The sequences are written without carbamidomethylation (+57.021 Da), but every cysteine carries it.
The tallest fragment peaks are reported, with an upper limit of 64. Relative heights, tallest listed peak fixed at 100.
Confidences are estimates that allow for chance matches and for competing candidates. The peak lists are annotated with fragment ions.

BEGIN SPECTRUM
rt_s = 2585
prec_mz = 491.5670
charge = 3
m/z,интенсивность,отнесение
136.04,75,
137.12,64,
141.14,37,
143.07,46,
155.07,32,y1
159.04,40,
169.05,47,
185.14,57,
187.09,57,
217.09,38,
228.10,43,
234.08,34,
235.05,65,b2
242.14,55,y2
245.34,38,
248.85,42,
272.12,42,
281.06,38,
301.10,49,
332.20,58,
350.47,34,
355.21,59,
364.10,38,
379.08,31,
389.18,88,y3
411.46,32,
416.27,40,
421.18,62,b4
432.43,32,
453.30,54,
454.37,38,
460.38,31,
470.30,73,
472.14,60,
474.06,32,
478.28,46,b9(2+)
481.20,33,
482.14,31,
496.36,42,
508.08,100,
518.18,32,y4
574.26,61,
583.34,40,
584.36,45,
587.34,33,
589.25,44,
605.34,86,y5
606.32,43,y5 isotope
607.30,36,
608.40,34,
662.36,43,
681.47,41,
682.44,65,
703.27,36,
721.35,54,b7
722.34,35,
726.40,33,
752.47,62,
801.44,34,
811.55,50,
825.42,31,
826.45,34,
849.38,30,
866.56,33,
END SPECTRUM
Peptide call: HPDASVNFSEFSK[+8.0142]
Probability correct: 0.99
Modified residues: a heavy SILAC label on K13 | Molecular formula: C59[13C]6H93N15[15N]2O22 | Calculated monoisotopic mass: 1471.6823 Da | Precursor error: -2.1 ppm | Explained intensity: 19% | Source protein: High mobility group protein B1 (HMGB1, P09429) | Protein positions: 31-43 | Protein's organism: Homo sapiens | Order not fixed by the main ion series: H1-P2, D3-A4, S5-N7

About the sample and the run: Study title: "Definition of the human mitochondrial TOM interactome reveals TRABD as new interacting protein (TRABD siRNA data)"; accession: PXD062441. The biological source of the sample is Homo sapiens. Experimental condition: strain: HEK293 Flp-In T-REx; material: whole cell lysate; medium: SILAC DMEM high glucose with 10% dialyzed FBS; time: 72 h after siRNA transfection; silac mix: TRABD siRNA versus non-targeting siRNA. The sample was digested using trypsin. Data were collected with HCD fragmentation on Orbitrap Ascend. Fragment m/z values are accurate only to about 0.5.